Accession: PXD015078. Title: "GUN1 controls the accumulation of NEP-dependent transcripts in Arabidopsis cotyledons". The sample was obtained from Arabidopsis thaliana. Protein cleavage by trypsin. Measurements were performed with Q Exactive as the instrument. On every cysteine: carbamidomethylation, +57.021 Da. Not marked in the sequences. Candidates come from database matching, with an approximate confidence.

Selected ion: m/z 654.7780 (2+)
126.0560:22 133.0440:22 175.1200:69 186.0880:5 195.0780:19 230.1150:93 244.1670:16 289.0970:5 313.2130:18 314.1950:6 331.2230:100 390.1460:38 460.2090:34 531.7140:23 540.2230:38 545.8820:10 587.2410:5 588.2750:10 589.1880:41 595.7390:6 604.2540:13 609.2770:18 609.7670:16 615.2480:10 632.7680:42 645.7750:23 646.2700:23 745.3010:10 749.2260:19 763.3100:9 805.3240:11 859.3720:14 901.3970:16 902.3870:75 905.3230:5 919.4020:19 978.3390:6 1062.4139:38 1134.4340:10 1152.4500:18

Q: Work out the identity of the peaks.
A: y1 at 175.1200 | y2 at 331.2230 | y7 at 919.4020 | y7++ at 460.2090 | y8++ at 540.2230 | y9++ at 604.2540 | b2 at 230.1150 | b3 at 390.1460 | b8 at 978.3390 | b9 at 1134.4340 | y2-H2O at 313.2130 | y2-NH3 at 314.1950 | y4-H2O at 588.2750 | y6-NH3 at 805.3240 | y7-H2O at 901.3970 | y7-NH3 at 902.3870 | y8-NH3 at 1062.4139 | y8-NH3++ at 531.7140 | y9-NH3++ at 595.7390 | parent-H2O++ at 645.7750 | parent-NH3++ at 646.2700 | int QC at 289.0970 | int PSECDR at 745.3010 | C(cam) immonium at 133.0440

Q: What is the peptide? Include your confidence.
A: TQCPSECDRR
How sure: almost certain, 99%

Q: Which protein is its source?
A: Gibberellin-regulated protein 4 (GASA4, P46690), residues 46 to 55.